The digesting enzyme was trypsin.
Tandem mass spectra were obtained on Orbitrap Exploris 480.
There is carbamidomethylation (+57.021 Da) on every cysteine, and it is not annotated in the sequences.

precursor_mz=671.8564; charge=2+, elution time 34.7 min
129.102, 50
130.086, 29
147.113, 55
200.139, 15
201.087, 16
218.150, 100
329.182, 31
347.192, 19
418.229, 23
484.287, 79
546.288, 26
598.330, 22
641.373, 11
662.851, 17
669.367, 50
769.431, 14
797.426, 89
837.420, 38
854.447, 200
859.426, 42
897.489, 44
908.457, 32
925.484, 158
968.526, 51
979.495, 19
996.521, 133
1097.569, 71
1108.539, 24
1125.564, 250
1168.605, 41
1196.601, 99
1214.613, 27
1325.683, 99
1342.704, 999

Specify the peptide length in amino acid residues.
13 amino acid residues.

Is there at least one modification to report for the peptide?
No modifications to list.

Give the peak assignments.
147.113	y1
218.150	y2
347.192	y3
418.229	y4
546.288	y6
859.426	y9
484.287	b4
598.330	b5
669.367	b6
797.426	b7
854.447	b8
925.484	b9
996.521	b10
1125.564	b11
1196.601	b12
129.102	y1-H2O
130.086	y1-NH3
200.139	y2-H2O
329.182	y3-H2O
837.420	b8-NH3
908.457	b9-NH3
979.495	b10-NH3
1108.539	b11-NH3
641.373	a6
769.431	a7
897.489	a9
968.526	a10
1097.569	a11
1168.605	a12
662.851	p-H2O^2
1342.704	p
201.087	AE internal

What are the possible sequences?
#1 RVIDNAQGAAEAK	99%

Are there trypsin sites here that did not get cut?
1 altogether: after R1.